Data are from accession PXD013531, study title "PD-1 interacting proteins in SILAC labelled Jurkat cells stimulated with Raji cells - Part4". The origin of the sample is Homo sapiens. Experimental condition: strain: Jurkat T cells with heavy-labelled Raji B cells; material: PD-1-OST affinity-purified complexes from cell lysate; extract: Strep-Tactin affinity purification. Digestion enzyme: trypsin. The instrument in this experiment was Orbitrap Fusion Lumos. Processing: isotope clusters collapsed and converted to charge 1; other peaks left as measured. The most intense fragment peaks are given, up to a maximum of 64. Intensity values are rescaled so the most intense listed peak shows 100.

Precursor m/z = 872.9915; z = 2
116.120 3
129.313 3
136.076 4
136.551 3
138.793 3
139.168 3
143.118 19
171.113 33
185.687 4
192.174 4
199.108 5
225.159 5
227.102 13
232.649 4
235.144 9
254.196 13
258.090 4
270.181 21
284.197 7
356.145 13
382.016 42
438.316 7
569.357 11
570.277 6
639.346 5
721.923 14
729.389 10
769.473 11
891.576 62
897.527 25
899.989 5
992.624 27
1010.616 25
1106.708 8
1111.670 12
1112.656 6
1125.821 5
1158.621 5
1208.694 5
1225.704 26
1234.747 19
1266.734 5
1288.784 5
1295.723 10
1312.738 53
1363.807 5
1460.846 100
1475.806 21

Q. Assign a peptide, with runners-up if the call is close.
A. AVVYSNTIQSIMAIVK[+8.0142]
Confidence: 0.99
Alternative assignments: none close

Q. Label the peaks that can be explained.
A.
1312.738  y12
171.113  b2
1225.704  y11
897.527  y8
1010.616  y9
270.181  b3
1475.806  y13
143.118  a2
254.196  y2
1111.670  y10
569.357  y5
769.473  y7
1295.723  y12-NH3
284.197  int AIV
438.316  y4
1112.656  y10 iso1
1158.621  b11-H2O
136.076  Y immonium

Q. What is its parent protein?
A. Guanine nucleotide-binding protein G(i) subunit alpha-2 (GNAI2, P04899), residues 71 to 86.

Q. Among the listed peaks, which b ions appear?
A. b2 and b3.

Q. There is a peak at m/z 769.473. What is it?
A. At m/z 769.473 the ion is y7, which denotes the last 7 residues (SIMAIVK), charge 1+.